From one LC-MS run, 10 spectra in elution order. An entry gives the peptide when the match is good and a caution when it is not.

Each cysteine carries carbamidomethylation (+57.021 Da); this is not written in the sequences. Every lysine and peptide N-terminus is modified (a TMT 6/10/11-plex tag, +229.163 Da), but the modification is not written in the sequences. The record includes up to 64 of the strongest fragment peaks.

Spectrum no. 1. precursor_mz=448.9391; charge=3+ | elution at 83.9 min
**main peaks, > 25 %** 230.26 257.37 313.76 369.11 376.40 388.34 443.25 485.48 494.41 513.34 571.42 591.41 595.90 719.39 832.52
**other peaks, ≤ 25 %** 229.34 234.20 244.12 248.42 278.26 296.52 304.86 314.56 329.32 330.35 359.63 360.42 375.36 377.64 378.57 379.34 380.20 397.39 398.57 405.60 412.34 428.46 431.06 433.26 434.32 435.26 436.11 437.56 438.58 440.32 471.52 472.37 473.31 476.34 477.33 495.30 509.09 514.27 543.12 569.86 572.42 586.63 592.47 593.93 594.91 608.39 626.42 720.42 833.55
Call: VFN(deam)QLHK - firm, 98%
Mods: deamidation on N3
Theoretical neutral mass: 1343.7967 Da
Explained intensity: 52%
Observed mass: 1343.795 Da
Fragment ions: y2++ at 257.37 | y3++ at 313.76 | b1 at 329.32 | y1 at 376.40 | y5++ at 435.26 | precursor-H2O+++ at 443.25 | b2 at 476.34 | b2 iso1 at 477.33 | b6++ at 485.48 | y2 at 513.34 | y2 iso1 at 514.27 | b3 at 591.41 | b3 iso1 at 592.47 | y3 at 626.42 | b4 at 719.39 | b4 iso1 at 720.42 | b5 at 832.52 | b5 iso1 at 833.55

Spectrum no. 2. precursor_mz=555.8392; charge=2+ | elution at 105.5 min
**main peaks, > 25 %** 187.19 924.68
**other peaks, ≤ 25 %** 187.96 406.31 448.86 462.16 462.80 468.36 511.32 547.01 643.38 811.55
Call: NVVTPAIPA - good, 85%
Mods: only the fixed ones
Theoretical neutral mass: 1109.6647 Da
Explained intensity: 84%
Observed mass: 1109.664 Da
Fragment ions: y2 at 187.19 | y5 at 468.36 | b4 at 643.38 | b6 at 811.55 | b7 at 924.68

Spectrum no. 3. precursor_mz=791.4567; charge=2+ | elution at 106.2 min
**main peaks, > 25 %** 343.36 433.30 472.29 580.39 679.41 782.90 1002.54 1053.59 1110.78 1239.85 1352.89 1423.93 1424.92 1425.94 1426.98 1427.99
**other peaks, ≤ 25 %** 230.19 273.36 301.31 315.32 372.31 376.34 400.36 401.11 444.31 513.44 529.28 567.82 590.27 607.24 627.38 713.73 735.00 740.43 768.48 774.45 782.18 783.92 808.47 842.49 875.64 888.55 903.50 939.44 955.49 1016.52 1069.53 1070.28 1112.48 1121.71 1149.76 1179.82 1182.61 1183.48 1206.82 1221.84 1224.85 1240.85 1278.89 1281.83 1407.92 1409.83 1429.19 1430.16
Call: IQ(deam)GPNYVFGK - firm, 99%
Mods: deamidation on Q2
Theoretical neutral mass: 1580.8968 Da
Explained intensity: 52%
Observed mass: 1580.899 Da
Fragment ions: a1 at 315.32 | b1 at 343.36 | y1 at 376.34 | y2 at 433.30 | a2 at 444.31 | b2 at 472.29 | b3 at 529.28 | y3 at 580.39 | y4 at 679.41 | b5 at 740.43 | precursor-H2O++ at 782.90 | y5 at 842.49 | b6 at 903.50 | y6-NH3 at 939.44 | b7 at 1002.54 | y7 at 1053.59 | y8 at 1110.78 | a8 at 1121.71 | b8 at 1149.76 | y9 at 1239.85 | y9 iso1 at 1240.85

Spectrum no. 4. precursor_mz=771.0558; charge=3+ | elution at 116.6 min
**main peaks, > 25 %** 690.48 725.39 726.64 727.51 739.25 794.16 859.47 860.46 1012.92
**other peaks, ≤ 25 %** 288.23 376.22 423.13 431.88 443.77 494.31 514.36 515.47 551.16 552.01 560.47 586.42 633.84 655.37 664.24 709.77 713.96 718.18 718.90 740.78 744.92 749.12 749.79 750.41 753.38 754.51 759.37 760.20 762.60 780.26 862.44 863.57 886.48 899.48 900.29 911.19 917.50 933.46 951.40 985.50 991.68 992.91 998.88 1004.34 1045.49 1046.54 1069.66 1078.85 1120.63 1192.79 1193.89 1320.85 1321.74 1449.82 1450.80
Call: ICLGADWFQQ(deam)HPNPEIR - good, 85%; ICLGADWFQ(deam)QHPNPEIR - speculative, 10%
Mods: deamidation on Q10
Theoretical neutral mass: 2310.1418 Da
Explained intensity: 51%
Observed mass: 2310.146 Da
Fragment ions (top candidate): y2 at 288.23 | y7++ at 431.88 | y4 at 514.36 | y9++ at 560.47 | y10++ at 633.84 | b4-H2O at 655.37 | y6 at 725.39 | y11++ at 726.64 | b11++ at 794.16 | b6 at 859.47 | b6 iso1 at 860.46 | y7 at 862.44 | y7 iso1 at 863.57 | b13++ at 899.48 | b15++ at 1012.92 | b7 at 1045.49 | b7 iso1 at 1046.54 | b9 at 1320.85 | b9 iso1 at 1321.74 | b10 at 1449.82

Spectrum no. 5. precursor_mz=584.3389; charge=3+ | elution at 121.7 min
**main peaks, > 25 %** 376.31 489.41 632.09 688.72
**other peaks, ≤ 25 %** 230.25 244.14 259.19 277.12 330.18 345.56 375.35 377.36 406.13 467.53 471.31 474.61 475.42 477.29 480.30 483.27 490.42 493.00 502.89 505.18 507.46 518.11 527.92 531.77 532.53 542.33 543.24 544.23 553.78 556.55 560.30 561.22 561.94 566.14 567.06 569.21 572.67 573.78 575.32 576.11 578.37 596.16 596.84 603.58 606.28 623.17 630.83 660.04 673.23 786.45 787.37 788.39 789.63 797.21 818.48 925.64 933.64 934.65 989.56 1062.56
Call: SNELLFQ(deam)EALK - good, 90%; SN(deam)ELLFQEALK - speculative, 5%
Mods: deamidation on Q7
Theoretical neutral mass: 1749.9918 Da
Explained intensity: 78%
Observed mass: 1749.995 Da
Fragment ions (top candidate): y1 at 376.31 | y1 iso1 at 377.36 | b6++ at 467.53 | y2-H2O at 471.31 | y6++ at 483.27 | y2 at 489.41 | y2 iso1 at 490.42 | b7++ at 531.77 | b3-NH3 at 543.24 | b3 at 560.30 | b3 iso1 at 561.22 | precursor-H2O+++ at 578.37 | b8++ or y8++ at 596.16 | b9++ at 632.09 | b10++ at 688.72 | b5 at 786.45 | b5 iso1 at 787.37 | y5 at 818.48 | b6 at 933.64 | b6 iso1 at 934.65 | b7 at 1062.56

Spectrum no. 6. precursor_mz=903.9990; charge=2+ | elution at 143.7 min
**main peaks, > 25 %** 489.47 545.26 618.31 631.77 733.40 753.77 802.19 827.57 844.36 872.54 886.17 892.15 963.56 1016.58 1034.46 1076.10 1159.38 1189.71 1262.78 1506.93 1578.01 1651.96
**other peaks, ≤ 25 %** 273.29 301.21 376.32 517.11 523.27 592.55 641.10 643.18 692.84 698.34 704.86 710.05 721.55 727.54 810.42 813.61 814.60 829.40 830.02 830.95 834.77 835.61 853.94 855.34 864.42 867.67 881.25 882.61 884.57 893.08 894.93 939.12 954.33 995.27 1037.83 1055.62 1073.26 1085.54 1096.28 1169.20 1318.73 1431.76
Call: APFPMAVMDQ(deam)LK - firm, 99%
Mods: deamidation on Q10
Theoretical neutral mass: 1805.9825 Da
Explained intensity: 44%
Observed mass: 1805.983 Da
Fragment ions: a1 at 273.29 | b1 at 301.21 | y1 at 376.32 | y2 at 489.47 | b3 at 545.26 | y3 at 618.31 | y9++ at 631.77 | y4 at 733.40 | y11++ at 753.77 | b6 at 844.36 | y5 at 864.42 | precursor-H2O++ at 894.93 | y6 at 963.56 | y7-H2O at 1016.58 | y7 at 1034.46 | b9 at 1189.71 | y9 at 1262.78 | b10 at 1318.73 | b11 at 1431.76 | y11 at 1506.93

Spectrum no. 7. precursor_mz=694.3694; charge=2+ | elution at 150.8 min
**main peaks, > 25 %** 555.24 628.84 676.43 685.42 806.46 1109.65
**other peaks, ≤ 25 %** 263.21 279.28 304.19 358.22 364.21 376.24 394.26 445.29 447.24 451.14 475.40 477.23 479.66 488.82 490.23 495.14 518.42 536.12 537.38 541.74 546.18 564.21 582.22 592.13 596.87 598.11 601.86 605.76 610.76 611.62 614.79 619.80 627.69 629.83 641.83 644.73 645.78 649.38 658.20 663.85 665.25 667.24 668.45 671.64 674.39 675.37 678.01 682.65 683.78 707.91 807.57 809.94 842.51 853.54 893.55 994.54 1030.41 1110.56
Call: QSTFLSTDFL - firm, 99%
Mods: only the fixed ones
Theoretical neutral mass: 1386.7234 Da
Explained intensity: 50%
Observed mass: 1386.724 Da
Fragment ions: y2 at 279.28 | b1 at 358.22 | y3-H2O at 376.24 | y3 at 394.26 | b2 at 445.29 | y4-H2O at 477.23 | y4 at 495.14 | a3 at 518.42 | b3 at 546.18 | y5-H2O at 564.21 | y5 at 582.22 | b4-H2O at 675.37 | b4-NH3 at 676.43 | precursor-H2O++ at 685.42 | b5 at 806.46 | b5 iso1 at 807.57 | y7 at 842.51 | b6 at 893.55 | b7 at 994.54 | y9 at 1030.41 | b8 at 1109.65 | b8 iso1 at 1110.56

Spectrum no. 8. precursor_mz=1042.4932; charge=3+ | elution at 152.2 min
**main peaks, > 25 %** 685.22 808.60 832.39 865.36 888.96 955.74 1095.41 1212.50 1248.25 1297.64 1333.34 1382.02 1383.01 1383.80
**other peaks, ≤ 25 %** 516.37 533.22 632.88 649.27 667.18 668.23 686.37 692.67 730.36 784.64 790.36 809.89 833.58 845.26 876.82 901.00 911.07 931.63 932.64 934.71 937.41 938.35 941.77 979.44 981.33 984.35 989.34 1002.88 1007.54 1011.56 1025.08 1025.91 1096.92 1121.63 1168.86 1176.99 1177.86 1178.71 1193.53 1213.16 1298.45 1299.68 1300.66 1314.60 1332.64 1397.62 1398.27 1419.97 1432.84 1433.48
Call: YAQVVPEMTDHPDYEAIYAAVAEAN(deam)Q - speculative, 20%; YAQVVPEMTDHPDYEAIYAAVAEANQ(deam) - speculative, 15%; YAQ(deam)VVPEMTDHPDYEAIYAAVAEANQ - speculative, 10%
Observed mass: 3124.458 Da
Fragment ions (top candidate): y5 at 533.22 | y7-H2O at 685.22 | b5 at 790.36 | y9 at 937.41 | b14++ at 938.35 | b15++ at 1002.88 | b17++ at 1095.41 | y11 at 1121.63 | b18++ at 1176.99 | b19++ at 1212.50 | b22++ at 1332.64 | b23++ at 1397.62 | b24++ at 1432.84

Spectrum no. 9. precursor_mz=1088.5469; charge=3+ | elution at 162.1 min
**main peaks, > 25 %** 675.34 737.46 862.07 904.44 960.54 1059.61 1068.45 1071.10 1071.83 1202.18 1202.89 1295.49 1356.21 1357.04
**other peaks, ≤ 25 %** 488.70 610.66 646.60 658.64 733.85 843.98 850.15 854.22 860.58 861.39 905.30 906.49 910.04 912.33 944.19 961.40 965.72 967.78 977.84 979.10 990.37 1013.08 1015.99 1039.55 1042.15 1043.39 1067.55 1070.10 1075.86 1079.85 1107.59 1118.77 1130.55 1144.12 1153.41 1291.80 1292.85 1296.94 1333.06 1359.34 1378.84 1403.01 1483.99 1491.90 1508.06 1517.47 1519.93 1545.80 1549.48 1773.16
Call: AFSPSEQMLASIGGIDDNAAVVWDVQTGR - good, 90%
Mods: only the fixed ones
Theoretical neutral mass: 3262.6131 Da
Explained intensity: 31%
Observed mass: 3262.619 Da
Fragment ions: y6 at 675.34 | y8 at 960.54 | y8 iso1 at 961.40 | y9 at 1059.61 | b19++ at 1067.55 | b8 at 1107.59 | y10 at 1130.55 | b22++ at 1202.18 | b10 at 1291.80 | b10 iso1 at 1292.85 | b23++ at 1295.49 | y26-H2O++ at 1356.21 | b11 at 1378.84 | b12 at 1491.90 | b27-H2O++ at 1508.06 | y14 at 1545.80

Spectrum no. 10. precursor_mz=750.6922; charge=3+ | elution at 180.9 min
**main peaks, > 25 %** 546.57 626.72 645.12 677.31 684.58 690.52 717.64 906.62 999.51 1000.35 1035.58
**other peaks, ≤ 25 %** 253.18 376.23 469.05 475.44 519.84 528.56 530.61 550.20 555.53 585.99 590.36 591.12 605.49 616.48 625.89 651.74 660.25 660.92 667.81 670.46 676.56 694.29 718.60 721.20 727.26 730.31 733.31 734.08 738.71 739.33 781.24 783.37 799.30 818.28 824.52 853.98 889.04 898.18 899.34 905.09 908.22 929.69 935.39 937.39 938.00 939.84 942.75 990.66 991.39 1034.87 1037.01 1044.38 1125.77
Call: MIMFGGATAAATVNDMWAY - good, 90%
Mods: only the fixed ones
Theoretical neutral mass: 2249.0522 Da
Explained intensity: 27%
Observed mass: 2249.055 Da
Fragment ions: y2 at 253.18 | b9-H2O++ at 546.57 | b9++ at 555.53 | b10++ at 591.12 | b3 at 605.49 | b12++ at 677.31 | b13-H2O++ at 717.64 | b14++ at 783.37 | y6 at 799.30 | b16++ at 906.62 | b7 at 937.39 | b17-H2O++ at 990.66 | y8 or b17++ at 999.51

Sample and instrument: organism=Paratrimastix pyriformis. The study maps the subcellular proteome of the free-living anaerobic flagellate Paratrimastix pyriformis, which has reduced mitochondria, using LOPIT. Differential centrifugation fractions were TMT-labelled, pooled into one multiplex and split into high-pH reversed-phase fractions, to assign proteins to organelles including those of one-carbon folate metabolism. Conditions of this sample: material: cells; tmt channels: differential centrifugation subcellular fractions (LOPIT). The peptides come from proteins digested with trypsin. Instrument and fragmentation method: Orbitrap Fusion, CID. Expect fragment mass errors of up to 0.5 m/z.